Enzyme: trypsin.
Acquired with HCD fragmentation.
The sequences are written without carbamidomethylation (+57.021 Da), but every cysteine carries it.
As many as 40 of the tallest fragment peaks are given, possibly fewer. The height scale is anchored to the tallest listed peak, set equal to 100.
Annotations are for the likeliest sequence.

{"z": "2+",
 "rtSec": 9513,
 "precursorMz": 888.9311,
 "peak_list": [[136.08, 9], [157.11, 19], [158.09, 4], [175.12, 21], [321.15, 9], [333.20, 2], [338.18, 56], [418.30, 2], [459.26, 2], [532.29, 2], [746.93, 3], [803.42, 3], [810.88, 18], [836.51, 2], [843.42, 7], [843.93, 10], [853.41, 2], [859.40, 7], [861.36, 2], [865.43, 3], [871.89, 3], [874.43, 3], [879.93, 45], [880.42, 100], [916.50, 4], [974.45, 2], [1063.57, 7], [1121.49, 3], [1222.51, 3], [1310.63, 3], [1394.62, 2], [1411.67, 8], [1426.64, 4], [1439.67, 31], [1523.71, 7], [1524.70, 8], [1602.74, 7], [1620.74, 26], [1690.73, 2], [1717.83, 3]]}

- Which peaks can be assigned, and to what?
  - 175.12: y1 +R
- 338.18: y2 +Y
- 861.36: y6
- 974.45: y7 +L
- 1121.49: y8 +F
- 1426.64: y11 +SAF
- 1523.71: y12 +P
- 1620.74: y13 +P
- 810.88: y13^2+
- 803.42: b7
- 916.50: b8 +L
- 1063.57: b9 +F
- 532.29: b9^2+
- 1310.63: b11 +CS
- 1439.67: b12 +E
- 1602.74: b13 +Y
- 157.11: y1-H2O
- 158.09: y1-NH3
- 321.15: y2-NH3
- 1411.67: a12
- 879.93: precursor-H2O^2+
- 880.42: precursor-NH3^2+
- 136.08: immonium Y

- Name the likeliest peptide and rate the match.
  1) RPPSAFFLFCSEYR [secure]

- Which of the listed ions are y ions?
  y1, y2, y6, y7, y8, y11, y12 and y13.

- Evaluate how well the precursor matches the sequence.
  Compared with the calculated m/z (888.9300), the error amounts to +1.3 ppm.